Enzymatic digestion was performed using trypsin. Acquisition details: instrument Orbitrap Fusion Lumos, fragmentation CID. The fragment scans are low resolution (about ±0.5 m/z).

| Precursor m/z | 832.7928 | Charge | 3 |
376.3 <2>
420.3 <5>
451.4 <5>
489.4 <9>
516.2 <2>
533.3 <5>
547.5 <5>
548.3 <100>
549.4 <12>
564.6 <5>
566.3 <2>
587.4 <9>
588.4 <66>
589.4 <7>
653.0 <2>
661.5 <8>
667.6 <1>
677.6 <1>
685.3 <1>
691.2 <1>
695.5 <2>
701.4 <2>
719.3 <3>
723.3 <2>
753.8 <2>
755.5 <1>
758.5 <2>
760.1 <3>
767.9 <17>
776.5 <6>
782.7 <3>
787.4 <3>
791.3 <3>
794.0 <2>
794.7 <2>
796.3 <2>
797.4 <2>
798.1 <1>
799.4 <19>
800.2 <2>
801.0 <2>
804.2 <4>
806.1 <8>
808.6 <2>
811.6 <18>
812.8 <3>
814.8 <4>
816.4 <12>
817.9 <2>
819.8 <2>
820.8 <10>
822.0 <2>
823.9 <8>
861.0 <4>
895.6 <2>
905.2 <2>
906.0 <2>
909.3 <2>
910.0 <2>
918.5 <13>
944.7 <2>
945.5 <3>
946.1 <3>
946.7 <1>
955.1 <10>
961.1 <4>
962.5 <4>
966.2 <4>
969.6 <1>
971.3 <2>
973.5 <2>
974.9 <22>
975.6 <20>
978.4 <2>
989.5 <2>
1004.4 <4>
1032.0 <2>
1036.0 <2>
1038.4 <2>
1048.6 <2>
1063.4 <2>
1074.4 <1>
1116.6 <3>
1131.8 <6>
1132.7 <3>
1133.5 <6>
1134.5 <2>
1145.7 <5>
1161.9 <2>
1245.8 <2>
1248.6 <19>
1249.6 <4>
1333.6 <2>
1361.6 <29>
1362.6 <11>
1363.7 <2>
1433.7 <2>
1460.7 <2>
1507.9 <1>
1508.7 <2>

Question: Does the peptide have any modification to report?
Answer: Yes. On the peptide: a TMTpro tag on the N-terminus, carbamidomethylation on C9 and a TMTpro tag on K17.

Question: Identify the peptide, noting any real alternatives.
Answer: {"[+304.2071]-AIVPPYSLC[+57.0215]QTGEDLPK[+304.2071]": "99%"}

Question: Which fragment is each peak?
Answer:
- y1, 451.4
- b2, 489.4
- y2, 548.3
- y2 isotope, 549.4
- y8-H2O++, 587.4
- b3, 588.4
- b3 isotope, 589.4
- y3, 661.5
- b12-H2O++, 787.4
- b13++, 861.0
- b14++, 918.5
- y14-H2O++, 946.1
- y14++, 955.1
- y6, 962.5
- b15++, 974.9
- b8, 1145.7

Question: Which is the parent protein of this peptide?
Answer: OTU domain-containing protein 4 (OTUD4, Q01804), residues 678 to 694.